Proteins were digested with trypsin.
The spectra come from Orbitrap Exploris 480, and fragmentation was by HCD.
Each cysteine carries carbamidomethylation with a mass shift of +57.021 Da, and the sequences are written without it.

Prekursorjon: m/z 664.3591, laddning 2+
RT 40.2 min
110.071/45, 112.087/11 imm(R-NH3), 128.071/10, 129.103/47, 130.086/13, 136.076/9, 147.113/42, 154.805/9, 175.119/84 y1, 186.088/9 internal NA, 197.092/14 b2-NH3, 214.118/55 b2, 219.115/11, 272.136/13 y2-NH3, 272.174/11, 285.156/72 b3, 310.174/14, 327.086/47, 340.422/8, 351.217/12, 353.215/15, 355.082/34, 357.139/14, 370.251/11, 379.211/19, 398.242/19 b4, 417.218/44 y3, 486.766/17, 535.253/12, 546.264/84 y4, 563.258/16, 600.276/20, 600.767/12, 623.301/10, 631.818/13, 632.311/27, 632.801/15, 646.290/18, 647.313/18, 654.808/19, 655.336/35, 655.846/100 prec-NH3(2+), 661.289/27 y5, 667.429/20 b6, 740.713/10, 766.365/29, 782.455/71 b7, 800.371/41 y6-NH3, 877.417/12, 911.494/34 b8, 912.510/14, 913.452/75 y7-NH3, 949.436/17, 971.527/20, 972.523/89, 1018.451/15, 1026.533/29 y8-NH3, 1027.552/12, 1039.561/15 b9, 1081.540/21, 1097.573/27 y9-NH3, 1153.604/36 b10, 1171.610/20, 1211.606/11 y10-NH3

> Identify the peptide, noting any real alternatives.
VNAIIRDEQNR
How sure: secure

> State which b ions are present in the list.
b2, b3, b4, b6, b7, b8, b9 and b10.

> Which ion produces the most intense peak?
The peak at m/z 655.846 comes from prec-NH3(2+), that is, the whole peptide after loss of ammonia.

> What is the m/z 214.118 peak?
Identity of m/z 214.118: b2 - the first 2 residues (VN), charge 1+.

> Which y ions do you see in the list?
y1, y3, y4 and y5.